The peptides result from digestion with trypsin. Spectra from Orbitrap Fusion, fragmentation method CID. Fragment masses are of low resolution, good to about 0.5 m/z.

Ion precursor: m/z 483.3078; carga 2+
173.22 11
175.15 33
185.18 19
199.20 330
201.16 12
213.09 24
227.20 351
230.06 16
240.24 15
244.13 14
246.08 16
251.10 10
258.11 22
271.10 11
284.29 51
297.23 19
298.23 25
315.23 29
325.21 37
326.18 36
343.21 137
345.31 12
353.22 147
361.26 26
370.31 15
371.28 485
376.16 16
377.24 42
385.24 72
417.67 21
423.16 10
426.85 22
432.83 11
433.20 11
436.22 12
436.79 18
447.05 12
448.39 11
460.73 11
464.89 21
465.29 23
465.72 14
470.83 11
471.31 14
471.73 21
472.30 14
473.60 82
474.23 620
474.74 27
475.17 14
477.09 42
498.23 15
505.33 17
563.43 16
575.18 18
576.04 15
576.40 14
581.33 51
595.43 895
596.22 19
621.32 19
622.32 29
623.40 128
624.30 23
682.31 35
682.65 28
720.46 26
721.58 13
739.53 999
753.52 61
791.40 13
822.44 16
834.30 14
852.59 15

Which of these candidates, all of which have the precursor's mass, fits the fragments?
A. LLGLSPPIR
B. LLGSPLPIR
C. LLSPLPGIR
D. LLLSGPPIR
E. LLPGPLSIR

Choice B, LLGSPLPIR. Count the b and y ions that match: 11 for A, 15 for B, 9 for C, 9 for D and 7 for E.

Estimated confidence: 0.99
Interpreted peaks: 175.15 y1, 199.20 a2, 227.20 b2, 284.29 b3, 298.23 y5^2+, 343.21 a4, 353.22 b4-H2O, 371.28 b4, 385.24 y3, 426.85 y8^2+, 474.23 precursor-H2O^2+, 581.33 b6, 595.43 y5, 682.31 y6, 739.53 y7